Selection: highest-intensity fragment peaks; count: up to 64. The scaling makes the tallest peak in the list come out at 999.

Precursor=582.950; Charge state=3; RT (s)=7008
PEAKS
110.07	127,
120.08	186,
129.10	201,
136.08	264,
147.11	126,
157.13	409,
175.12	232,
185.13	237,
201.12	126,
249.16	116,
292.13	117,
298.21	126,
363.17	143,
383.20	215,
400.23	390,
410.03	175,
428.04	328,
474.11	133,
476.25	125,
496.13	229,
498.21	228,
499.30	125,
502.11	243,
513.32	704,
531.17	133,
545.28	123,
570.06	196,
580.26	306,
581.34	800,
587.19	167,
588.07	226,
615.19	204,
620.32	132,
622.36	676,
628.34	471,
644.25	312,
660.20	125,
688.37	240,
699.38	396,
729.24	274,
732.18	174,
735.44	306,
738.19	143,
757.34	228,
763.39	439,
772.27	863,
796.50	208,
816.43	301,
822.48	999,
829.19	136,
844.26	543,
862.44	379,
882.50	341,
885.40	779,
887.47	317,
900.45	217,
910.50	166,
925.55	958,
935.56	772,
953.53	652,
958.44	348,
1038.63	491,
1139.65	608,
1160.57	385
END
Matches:
1) MM[Oxidation]DHLLQYADLPQR, 65%
2) M[Oxidation]MDHLLQYADLPQR, 30%
The peaks do not settle the modification site.
Neutral mass: 1745.828 Da
Matched peaks for the leading candidate: 885.40 b7 | 513.32 y4 | 628.34 y5 | 699.38 y6 | 400.23 y3 | 862.44 y7 | 644.25 b5 | 580.26 b5-64 | 136.08 imm(Y) | 175.12 y1 | 757.34 b6 | 383.20 y3-17 | 363.17 internal QYA | 531.17 b4 | 110.07 imm(H)
Further peaks fit a co-eluting peptide: QTLSIYQALK, 2+, precursor 582.84. Ions: 147.11 y1 | 622.36 y5 | 735.44 y6 | 822.48 y7 | 935.56 y8

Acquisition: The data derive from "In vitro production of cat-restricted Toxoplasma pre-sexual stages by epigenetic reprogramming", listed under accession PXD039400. Species in the dataset: Homo sapiens and Toxoplasma gondii RH. Sample conditions: strain: RH AP2XII-1 mAID / AP2XI-2 mAID; material: infected human foreskin fibroblast cells; genotype: AP2XII-1 and AP2XI-2 conditional double knockdown (auxin-inducible degron); treatment: indole-3-acetic acid (AP2 depletion); time: 48 h; medium: DMEM with 10% fetal bovine serum. Cleavage enzyme: trypsin. Measured on Q Exactive HF.